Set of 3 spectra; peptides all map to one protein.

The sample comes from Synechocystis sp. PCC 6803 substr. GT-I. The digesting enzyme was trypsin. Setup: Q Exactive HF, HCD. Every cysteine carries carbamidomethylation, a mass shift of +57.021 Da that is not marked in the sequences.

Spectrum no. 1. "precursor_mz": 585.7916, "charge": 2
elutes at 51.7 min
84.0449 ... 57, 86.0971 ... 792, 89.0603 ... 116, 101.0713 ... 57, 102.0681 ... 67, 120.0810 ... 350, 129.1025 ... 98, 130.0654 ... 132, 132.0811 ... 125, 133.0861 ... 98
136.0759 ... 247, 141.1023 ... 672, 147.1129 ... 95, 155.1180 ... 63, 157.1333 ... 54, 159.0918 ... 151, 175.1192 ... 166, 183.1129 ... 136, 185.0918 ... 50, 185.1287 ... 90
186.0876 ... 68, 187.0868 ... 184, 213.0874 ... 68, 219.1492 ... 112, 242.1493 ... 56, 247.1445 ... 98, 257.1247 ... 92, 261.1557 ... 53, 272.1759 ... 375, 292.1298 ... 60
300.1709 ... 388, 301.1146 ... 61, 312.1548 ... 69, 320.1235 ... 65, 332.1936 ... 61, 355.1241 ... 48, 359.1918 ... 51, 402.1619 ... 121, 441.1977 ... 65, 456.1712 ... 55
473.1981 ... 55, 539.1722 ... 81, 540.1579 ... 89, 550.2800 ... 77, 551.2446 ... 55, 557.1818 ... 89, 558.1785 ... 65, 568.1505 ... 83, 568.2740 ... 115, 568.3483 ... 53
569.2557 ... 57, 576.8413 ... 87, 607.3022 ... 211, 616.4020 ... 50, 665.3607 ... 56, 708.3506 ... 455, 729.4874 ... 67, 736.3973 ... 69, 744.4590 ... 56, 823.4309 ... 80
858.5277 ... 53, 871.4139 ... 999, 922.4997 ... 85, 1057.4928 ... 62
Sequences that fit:
- LWYTGPMFR - very strong
Fragment annotation:
y7: 871.4139
L/I immonium: 86.0971
y6: 708.3506
b2: 300.1709
a2: 272.1759
F immonium: 120.0810
Y immonium: 136.0759
y5: 607.3022
y1: 175.1192
W immonium: 159.0918
y4: 550.2800
y8: 1057.4928

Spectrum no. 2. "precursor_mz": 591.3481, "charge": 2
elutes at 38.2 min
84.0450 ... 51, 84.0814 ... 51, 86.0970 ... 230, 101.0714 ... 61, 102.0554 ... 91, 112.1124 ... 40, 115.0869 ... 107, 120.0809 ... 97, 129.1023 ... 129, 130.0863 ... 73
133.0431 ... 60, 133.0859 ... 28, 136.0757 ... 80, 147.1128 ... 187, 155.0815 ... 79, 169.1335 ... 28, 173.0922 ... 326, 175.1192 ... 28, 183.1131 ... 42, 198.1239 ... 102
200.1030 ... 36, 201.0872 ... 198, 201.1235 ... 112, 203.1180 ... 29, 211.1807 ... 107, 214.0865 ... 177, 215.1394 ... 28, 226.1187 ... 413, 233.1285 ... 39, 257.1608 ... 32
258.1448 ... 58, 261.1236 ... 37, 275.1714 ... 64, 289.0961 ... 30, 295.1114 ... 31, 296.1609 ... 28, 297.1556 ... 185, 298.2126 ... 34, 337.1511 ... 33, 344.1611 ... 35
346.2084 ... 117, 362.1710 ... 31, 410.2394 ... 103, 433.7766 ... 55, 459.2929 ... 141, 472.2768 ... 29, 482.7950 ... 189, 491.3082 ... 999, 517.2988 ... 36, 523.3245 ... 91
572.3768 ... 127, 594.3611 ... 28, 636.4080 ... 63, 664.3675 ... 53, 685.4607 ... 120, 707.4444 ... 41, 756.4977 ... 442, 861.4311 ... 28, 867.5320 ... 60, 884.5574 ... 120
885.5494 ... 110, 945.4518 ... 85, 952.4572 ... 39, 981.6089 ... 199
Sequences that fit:
- AEPQALILAQK - very strong
Fragment annotation:
y9++: 491.3082
y7: 756.4977
internal PQ: 226.1187
a2: 173.0922
L/I immonium: 86.0970
y9: 981.6089
b2: 201.0872
y9-NH3++: 482.7950
y1: 147.1128
internal PQA: 297.1556
y4: 459.2929
y1-H2O: 129.1023
y5: 572.3768
y6: 685.4607
y8: 884.5574
y3: 346.2084
internal PQAL: 410.2394
internal PQ-CO: 198.1239
E immonium: 102.0554
internal PQALI: 523.3245
y1-NH3: 130.0863
y2: 275.1714
internal PQALIL: 636.4080
Q immonium: 101.0714
y8-NH3: 867.5320
y2-NH3: 258.1448
K-NH3 immonium: 84.0814
E-H2O immonium: 84.0450
internal QA: 200.1030
internal ALI: 298.2126
y2-H2O: 257.1608

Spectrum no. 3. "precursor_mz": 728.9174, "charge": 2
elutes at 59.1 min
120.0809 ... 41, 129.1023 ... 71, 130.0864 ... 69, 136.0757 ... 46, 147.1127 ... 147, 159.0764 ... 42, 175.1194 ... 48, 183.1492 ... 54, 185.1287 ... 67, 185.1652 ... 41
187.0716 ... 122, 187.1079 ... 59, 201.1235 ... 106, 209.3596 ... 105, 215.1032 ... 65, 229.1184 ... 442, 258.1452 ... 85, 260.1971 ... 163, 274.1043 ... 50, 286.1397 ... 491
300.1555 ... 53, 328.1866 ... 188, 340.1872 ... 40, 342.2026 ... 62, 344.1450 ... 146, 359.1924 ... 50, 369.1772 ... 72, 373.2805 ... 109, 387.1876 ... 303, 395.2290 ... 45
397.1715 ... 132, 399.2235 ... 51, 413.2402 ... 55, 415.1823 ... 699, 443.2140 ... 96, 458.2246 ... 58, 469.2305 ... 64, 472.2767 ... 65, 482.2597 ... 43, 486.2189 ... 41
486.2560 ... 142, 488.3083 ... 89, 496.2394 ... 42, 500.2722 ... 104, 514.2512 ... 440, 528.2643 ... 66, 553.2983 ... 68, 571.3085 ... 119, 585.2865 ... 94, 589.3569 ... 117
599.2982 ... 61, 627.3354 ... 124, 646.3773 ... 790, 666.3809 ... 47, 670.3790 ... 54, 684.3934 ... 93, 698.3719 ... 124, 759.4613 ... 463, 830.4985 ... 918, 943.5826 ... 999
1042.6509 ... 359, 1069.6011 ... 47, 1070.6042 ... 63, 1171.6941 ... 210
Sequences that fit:
- ADVEVIALGTDILK - very strong
Fragment annotation:
y9: 943.5826
y8: 830.4985
y6: 646.3773
b4: 415.1823
b3: 286.1397
y7: 759.4613
internal VE: 229.1184
b5: 514.2512
y10: 1042.6509
a4: 387.1876
y11: 1171.6941
internal VEV: 328.1866
y2: 260.1971
y1: 147.1127
internal DVE: 344.1450
a5: 486.2560
b4-H2O: 397.1715
b6: 627.3354
b7: 698.3719
b2: 187.0716
y5: 589.3569
y3: 373.2805
internal VE-CO: 201.1235
internal DVEV: 443.2140
y13-H2O++: 684.3934
y4: 488.3083
a3: 258.1452
y1-H2O: 129.1023
y1-NH3: 130.0864
internal IA: 185.1287
internal DV: 215.1032
internal EVI: 342.2026
internal DV-CO: 187.1079
internal EVIA: 413.2402
a7: 670.3790
internal GTD: 274.1043
b5-H2O: 496.2394
a2: 159.0764

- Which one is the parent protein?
  Histidine--tRNA ligase (hisS, Q55653).

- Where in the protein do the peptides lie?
  LWYTGPMFR (105-113), ADVEVIALGTDILK (140-153), AEPQALILAQK (337-347).

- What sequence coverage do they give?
  Coverage 8% (34/447 residues).